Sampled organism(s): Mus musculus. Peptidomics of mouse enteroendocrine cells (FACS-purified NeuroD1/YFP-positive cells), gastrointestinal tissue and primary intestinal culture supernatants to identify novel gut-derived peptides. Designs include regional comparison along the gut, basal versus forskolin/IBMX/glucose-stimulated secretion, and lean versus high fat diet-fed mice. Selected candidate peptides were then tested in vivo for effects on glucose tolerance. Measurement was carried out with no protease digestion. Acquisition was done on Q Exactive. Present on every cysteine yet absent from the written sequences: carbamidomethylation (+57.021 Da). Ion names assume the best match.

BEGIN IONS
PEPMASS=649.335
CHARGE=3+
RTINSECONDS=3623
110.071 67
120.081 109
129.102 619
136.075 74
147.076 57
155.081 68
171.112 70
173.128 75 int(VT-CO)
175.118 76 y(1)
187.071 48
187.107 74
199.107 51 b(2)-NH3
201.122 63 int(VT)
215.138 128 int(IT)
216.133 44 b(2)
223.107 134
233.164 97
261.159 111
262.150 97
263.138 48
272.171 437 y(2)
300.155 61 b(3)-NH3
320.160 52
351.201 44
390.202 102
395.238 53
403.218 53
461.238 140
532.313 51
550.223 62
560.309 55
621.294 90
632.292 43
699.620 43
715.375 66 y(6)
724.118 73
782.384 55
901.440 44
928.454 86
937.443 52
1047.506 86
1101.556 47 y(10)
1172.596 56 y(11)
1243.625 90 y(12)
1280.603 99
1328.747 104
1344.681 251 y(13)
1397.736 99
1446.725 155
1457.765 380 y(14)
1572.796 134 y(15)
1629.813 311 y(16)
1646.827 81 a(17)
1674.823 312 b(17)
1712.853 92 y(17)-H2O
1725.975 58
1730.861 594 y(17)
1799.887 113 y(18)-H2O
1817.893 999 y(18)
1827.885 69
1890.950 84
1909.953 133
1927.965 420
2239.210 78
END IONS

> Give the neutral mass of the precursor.
A neutral mass of 1944.983 Da follows from (m/z − 1.00728) × 3.

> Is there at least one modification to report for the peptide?
None.

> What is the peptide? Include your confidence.
1) KSTGDITAAGVTEASREPR (99%)

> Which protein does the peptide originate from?
Tight junction protein 2 (Tjp2, Q9Z0U1), residues 440 to 458.